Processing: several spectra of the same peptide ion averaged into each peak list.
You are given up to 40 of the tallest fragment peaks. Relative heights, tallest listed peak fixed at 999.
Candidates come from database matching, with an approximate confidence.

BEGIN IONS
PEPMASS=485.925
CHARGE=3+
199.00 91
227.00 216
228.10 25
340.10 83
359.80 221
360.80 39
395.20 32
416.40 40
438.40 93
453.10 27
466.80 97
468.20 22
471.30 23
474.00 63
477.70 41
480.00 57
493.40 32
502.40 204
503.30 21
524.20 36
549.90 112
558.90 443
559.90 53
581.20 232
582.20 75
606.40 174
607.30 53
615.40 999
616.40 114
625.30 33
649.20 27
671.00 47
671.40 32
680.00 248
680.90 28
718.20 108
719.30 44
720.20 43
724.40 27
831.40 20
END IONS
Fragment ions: a(2) 199.00; b(2) 227.00; b(3) 340.10; y(6) 2+ 359.80; y(3) 395.20; y(7) 2+ 416.40; b(8) 2+ 438.40; b(4) 453.10; y(8) 2+ or b(9) 2+ 466.80; precursor-H2O 3+ 480.00; y(9) 2+ 502.40; y(10)-H2O 2+ 549.90; y(10) 2+ 558.90; y(5) 581.20; y(5) isotope 582.20; y(11)-H2O 2+ 606.40; y(11) 2+ 615.40; b(6) 625.30; y(12) 2+ 680.00; y(6) 718.20; y(6) isotope 719.30; y(7) 831.40
Shortlist:
1. PEIIATIHGEGYR (confidence 0.99)
Calculated monoisotopic mass: 1454.7518 Da
Source protein: Aerobic respiration control protein ArcA (arcA, P0A9Q1)
Taxon: Escherichia coli
Order not shown by the fragments: A5-T6, G9-E10, G11-R13

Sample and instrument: Biological source: Escherichia coli. Fragmentation type: CID. MS2 resolution: low (0.5 m/z tolerance).